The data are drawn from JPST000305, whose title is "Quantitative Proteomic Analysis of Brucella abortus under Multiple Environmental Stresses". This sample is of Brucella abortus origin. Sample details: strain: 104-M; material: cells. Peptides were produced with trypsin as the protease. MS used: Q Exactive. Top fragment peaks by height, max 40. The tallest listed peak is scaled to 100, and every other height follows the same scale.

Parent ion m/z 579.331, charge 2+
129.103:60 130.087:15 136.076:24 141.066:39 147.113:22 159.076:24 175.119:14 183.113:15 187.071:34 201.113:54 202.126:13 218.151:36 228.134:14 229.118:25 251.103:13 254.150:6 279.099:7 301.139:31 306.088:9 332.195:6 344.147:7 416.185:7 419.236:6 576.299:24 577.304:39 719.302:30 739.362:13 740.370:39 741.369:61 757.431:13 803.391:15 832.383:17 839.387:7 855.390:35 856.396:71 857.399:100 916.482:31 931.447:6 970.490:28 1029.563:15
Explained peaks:
  147.113 y1+
  332.195 y3+
  803.391 y7+
  916.482 y8+
  1029.563 y9+
  129.103 y1-H2O+
  130.087 y1-NH3+
Proposed peptide: KLIEDNLGQK
Estimated probability: 0.90
Elemental formula: C50H88N14O17
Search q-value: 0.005
Source protein: Glycine betaine/L-proline ABC transporter, periplasmic glycine betaine-binding protein, hypothetical (BruAb2_0494, Q578M1)
Organism: Brucella abortus
Residues the ladder does not order: E4-L7, G8-Q9